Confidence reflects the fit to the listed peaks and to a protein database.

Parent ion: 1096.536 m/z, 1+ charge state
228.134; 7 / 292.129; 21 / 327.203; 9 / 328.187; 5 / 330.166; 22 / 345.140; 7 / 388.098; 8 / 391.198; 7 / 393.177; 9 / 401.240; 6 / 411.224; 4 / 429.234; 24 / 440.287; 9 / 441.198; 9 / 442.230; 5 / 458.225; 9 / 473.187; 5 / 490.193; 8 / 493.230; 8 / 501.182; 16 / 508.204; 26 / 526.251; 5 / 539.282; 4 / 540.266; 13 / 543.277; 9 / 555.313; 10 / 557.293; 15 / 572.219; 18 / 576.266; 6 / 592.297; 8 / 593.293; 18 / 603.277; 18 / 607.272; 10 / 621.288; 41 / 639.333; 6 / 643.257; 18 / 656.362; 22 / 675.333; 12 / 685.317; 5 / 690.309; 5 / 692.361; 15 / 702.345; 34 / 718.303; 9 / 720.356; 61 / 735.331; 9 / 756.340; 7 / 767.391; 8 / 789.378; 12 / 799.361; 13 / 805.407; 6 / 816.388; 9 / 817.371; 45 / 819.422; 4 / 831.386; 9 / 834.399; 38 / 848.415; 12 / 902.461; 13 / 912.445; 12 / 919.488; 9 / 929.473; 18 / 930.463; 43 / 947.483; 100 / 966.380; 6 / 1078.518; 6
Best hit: YQTDLVNIM [confident]
Molecular formula: C48H77N11O16S
Calculated monoisotopic mass: 1095.5270 Da
Intensity explained: 64%
Source protein: F-BAR and double SH3 domains protein 2 (FCHSD2, O94868)
Residues: 226-234
Taxon: Homo sapiens
Order not shown by the fragments: Y1-Q2
Peak assignments:
b8+	947.48
b6+	720.36
b7-NH3+	817.37
b8-NH3+	930.46
b5+	621.29
b7+	834.40
b6-H2O+	702.35
b4+	508.20
TDLV internal	429.23
TDL internal	330.17
b2+	292.13
b5-H2O+	603.28
a5+	593.29
b8-H2O+	929.47
a6+	692.36
LVN internal	327.20
a8+	919.49
b7-H2O+	816.39
b3+	393.18
QTDL internal	458.23
LVNI internal	440.29
b4-H2O+	490.19
QTD internal	345.14
NI internal	228.13
p-H2O+	1078.52
y7+	805.41
DLVN internal	442.23
DLV internal	328.19

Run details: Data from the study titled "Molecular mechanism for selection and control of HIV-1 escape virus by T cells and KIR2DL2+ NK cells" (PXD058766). Species in the dataset: Homo sapiens and Human immunodeficiency virus 1. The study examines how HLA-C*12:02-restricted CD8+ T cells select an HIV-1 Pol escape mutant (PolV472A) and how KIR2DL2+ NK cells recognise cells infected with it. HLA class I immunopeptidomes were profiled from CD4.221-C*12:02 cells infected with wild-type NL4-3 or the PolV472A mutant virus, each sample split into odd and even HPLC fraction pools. Experimental condition: strain: CD4.221-C*12:02; material: B lymphoblastoid cells; treatment: HIV-1 NL4-3 PolV472A infection; genotype: virus Pol V472A mutant; time: 3 days post infection; extract: HLA class I peptides (W6/32 immunoprecipitation); fraction: even fraction pool. Digestion enzyme: none used. The mass spectrometer was Q Exactive HF.